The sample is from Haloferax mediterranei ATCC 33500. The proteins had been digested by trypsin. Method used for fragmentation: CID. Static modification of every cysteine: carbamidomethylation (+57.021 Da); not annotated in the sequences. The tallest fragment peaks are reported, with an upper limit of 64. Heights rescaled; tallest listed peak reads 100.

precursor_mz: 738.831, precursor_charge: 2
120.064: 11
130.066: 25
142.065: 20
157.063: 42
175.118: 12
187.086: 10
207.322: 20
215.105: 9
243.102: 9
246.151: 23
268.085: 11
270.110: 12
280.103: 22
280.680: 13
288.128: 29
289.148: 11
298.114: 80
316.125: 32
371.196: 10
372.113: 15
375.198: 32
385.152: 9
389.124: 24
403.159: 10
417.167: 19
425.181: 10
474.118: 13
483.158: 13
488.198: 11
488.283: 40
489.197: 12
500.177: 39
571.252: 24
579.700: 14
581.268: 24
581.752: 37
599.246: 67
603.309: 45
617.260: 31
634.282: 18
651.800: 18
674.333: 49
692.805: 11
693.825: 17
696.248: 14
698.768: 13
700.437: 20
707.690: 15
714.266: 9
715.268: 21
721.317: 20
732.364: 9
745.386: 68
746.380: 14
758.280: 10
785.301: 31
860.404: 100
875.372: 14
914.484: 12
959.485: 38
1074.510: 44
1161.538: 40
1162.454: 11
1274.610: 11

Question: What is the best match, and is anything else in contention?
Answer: EWSDVDAADIEAR [high]

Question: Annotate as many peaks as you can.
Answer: 175.118 y1 | 298.114 b2-H2O | 316.125 b2 | 375.198 y3 | 385.152 b3-H2O | 403.159 b3 | 488.283 y4 | 500.177 b4-H2O | 581.268 y11++ | 599.246 b5-H2O | 603.309 y5 | 617.260 b5 | 714.266 b6-H2O | 745.386 y7 | 785.301 b7-H2O | 860.404 y8 | 959.485 y9 | 1074.510 y10 | 1161.538 y11